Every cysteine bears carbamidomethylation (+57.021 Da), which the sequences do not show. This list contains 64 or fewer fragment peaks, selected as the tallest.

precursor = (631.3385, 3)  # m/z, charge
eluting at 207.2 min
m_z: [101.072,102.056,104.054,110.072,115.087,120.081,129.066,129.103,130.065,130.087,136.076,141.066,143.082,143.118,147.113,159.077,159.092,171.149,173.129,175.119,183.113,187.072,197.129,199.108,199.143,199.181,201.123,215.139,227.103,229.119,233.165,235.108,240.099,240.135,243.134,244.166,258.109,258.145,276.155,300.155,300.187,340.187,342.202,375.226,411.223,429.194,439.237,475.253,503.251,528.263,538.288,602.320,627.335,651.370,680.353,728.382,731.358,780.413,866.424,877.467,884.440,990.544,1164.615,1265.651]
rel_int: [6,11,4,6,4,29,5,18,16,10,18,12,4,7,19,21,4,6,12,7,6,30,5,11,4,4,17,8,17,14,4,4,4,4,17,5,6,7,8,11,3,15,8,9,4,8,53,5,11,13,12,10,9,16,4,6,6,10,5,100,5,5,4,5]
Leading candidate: GEIEVVTSSLPELYVEK 0.99
Molecular formula: C85H138N18O30
Precursor error: +5.8 ppm
Intensity explained: 78%
Backbone bonds with an ion: 14 of 16
Protein match: Periodic tryptophan protein 2 homolog (PWP2, Q15269)
Position in protein: 785-801
Taxon: Homo sapiens
Order not shown by the fragments: G1-E2
Peak identities: 102.056: Imm-E, 129.103: y1-H2O, 130.087: y1-NH3, 136.076: Imm-Y, 147.113: y1, 159.077: a2, 171.149: VV-CO internal, 173.129: VT-CO internal, 183.113: VT-H2O internal, 187.072: b2, 199.108: PE-CO internal, 199.143: VV internal, 201.123: VT internal, 215.139: EI-CO internal, 227.103: PE internal, 229.119: EV internal, 243.134: EI internal, 258.145: y2-H2O, 276.155: y2, 300.155: b3, 340.187: LPE internal, 342.202: IEV internal, 375.226: y3, 429.194: b4, 439.237: y7 2+, 503.251: PELY internal, 528.263: b5, 538.288: y4, 602.320: PELYV internal, 627.335: b6, 651.370: y5, 728.382: b7, 731.358: PELYVE internal, 780.413: y6, 877.467: y7, 884.440: b9-H2O, 990.544: y8, 1164.615: y10, 1265.651: y11

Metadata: Species of origin: Homo sapiens. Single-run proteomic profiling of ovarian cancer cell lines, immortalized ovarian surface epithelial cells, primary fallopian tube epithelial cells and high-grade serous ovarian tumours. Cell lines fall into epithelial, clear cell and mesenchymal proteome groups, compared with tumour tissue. The sample: material: cell line; strain: TOV112DR. Proteins were subjected to digestion with trypsin. Tandem mass spectra were obtained by HCD.